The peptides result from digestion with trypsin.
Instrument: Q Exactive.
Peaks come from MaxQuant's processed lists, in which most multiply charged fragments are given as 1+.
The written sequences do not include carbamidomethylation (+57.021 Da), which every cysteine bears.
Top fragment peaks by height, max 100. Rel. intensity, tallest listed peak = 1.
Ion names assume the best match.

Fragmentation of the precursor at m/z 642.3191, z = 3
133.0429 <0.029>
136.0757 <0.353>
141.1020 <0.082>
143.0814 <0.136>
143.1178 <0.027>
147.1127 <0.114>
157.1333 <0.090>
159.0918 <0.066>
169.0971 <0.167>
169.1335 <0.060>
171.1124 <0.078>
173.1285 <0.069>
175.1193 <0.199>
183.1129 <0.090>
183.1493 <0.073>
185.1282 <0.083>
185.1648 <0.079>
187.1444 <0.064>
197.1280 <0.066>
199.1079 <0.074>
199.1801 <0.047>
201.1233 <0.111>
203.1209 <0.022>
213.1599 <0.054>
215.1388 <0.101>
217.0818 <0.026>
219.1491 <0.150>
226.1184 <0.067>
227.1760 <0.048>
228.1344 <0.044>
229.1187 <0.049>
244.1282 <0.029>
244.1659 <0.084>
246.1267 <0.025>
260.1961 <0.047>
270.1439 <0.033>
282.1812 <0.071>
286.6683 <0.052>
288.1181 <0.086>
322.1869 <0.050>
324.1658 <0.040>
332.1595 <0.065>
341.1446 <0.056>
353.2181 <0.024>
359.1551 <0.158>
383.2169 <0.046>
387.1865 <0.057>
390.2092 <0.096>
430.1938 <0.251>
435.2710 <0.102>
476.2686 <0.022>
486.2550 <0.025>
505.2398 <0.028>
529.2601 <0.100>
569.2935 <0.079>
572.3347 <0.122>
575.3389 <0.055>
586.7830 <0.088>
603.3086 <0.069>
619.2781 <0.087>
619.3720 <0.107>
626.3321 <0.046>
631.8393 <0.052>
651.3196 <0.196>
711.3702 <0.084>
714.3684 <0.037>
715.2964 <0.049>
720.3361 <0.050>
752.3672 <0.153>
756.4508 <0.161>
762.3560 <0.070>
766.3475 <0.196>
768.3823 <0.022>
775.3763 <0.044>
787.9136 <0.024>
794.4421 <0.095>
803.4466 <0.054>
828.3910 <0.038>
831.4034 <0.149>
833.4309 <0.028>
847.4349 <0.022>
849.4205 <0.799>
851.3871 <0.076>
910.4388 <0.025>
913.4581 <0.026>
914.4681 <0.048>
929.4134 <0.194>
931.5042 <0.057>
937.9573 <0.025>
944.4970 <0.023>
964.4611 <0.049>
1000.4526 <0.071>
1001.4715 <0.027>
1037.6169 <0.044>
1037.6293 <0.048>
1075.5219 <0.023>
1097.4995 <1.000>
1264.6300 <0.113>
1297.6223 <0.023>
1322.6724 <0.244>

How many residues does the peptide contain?
17 residues long.

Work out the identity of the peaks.
y1 at 175.12, y3 at 390.21, y4 at 505.24, y5 at 619.28, y6 at 766.35, y7 at 929.41, y8 at 1000.45, y9 at 1097.50, y11 at 1297.62, b1 at 143.08, b2 at 244.13, b3 at 359.16, b4 at 430.19, b5 at 529.26, y14-17(2+) at 775.38, b2-18 at 226.12, b3-18 at 341.14, b7-18 at 711.37, int. TDA at 288.12, int. PAY at 332.16, int. TDAV at 387.19, imm. Y at 136.08

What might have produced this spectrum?
(+43.01)-VTDAVVTVPAYFNDSQR
Probability correct: 0.90

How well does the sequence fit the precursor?
Calculated m/z 642.3182 implies an error of +1.5 ppm.

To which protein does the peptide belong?
Uncharacterized protein (NEMVEDRAFT_v1g189485, A7SG65), residues 139 to 155 (shared; other genes: 1).

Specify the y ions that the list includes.
y1, y3, y4, y5, y6, y7, y8, y9 and y11.